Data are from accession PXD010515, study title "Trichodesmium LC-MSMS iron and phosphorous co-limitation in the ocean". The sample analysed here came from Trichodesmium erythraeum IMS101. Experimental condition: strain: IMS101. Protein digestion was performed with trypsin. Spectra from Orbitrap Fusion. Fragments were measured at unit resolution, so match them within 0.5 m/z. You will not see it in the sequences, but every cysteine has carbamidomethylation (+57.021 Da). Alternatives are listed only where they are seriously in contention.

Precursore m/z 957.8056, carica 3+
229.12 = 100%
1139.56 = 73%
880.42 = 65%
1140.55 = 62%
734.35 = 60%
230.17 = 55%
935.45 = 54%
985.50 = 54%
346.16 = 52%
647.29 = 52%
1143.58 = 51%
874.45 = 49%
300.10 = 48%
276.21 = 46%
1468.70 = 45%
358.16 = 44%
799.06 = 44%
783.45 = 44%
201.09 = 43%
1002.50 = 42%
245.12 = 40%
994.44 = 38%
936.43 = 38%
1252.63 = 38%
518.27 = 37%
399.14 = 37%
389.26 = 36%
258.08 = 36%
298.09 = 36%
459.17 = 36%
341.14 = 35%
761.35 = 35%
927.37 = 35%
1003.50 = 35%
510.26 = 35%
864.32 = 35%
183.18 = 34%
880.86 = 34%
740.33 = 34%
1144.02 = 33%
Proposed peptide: LDETQGELVQYQSQLHQNLEELEK
P(correct): 99%
Modifications: none
Elemental formula: C123H195N33O46
Monoisotopic mass: 2870.3934 Da
Taxon: Trichodesmium erythraeum
Stretches of unproven order: L1-D2, Q5-V9, Y11-Q12, S13-Q14, N18-L19, E23-K24
Fragment ions:
229.12 → b2
1139.56 → y9
880.42 → y14(2+)
1140.55 → y9 iso1
734.35 → y12(2+)
935.45 → b16(2+)
985.50 → b9
647.29 → y5
874.45 → y7
276.21 → y2
358.16 → b3
201.09 → a2
1002.50 → y8
1252.63 → y10
518.27 → y4
389.26 → y3
459.17 → b4